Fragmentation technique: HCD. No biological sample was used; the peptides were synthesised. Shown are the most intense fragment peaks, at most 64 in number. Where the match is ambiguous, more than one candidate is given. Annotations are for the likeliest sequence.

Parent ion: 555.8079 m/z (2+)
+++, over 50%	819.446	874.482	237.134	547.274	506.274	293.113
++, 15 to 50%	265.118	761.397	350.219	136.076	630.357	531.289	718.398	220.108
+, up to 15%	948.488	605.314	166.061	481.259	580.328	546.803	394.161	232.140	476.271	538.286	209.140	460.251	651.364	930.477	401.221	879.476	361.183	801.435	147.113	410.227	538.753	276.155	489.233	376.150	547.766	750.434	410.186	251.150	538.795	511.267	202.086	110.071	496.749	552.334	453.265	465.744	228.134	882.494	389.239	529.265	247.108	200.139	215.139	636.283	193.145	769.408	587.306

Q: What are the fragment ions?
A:
232.140	y2
361.183	y3
460.251	y4
531.289	y5
630.357	y6
761.397	y7
874.482	y8
506.274	y9++
237.134	b2
350.219	b3
481.259	b4
580.328	b5
651.364	b6
750.434	b7
879.476	b8
209.140	a2
453.265	a4
552.334	a5
546.803	precursor-H2O++
251.150	int. HL
401.221	int. MVAV
110.071	H immonium

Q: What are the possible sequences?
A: VHLMVAVEGR - 99%

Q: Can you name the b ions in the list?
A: b2, b3, b4, b5, b6, b7 and b8.

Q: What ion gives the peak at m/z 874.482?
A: Peak at m/z 874.482, assigned y8: the last 8 residues (LMVAVEGR), charge 1+.

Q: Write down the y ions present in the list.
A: y2, y3, y4, y5, y6, y7, y8 and y9.